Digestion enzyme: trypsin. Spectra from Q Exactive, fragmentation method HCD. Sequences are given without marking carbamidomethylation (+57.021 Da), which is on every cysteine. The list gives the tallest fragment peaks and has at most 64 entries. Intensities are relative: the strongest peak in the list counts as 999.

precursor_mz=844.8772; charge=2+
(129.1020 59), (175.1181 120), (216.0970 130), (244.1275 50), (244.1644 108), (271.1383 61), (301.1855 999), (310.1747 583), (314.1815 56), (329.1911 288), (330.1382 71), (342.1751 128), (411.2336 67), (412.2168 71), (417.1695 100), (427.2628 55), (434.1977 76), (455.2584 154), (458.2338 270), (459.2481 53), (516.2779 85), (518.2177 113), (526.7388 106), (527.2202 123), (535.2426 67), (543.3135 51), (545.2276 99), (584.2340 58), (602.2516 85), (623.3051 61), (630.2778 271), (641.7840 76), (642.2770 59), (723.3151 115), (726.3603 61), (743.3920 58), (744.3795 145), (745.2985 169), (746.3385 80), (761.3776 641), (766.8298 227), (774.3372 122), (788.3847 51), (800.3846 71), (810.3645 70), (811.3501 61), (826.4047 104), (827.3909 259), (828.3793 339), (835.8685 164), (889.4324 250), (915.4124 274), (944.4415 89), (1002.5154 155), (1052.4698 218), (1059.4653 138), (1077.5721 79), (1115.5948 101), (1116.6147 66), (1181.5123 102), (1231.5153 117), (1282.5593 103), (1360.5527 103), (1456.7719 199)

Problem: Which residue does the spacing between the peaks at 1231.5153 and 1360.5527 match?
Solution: Spacing 129.0374 -> glutamate (E), residue mass 129.0426.

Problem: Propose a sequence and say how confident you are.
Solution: GVSYTEHAVDGDEPGR - almost certain, 99%

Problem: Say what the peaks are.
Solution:
175.1181: y1+
329.1911: y3+
458.2338: y4+
630.2778: y6+
915.4124: y9+
1052.4698: y10+
526.7388: y10++
1181.5123: y11+
1282.5593: y12+
641.7840: y12++
723.3151: y13++
766.8298: y14++
244.1275: b3+
774.3372: b7+
944.4415: b9+
1059.4653: b10+
1231.5153: b12+
1360.5527: b13+
129.1020: a2+
746.3385: a7+
835.8685: precursor-H2O++

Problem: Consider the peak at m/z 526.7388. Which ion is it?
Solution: Identity of m/z 526.7388: y10++ - the last 10 residues (HAVDGDEPGR), charge 2+.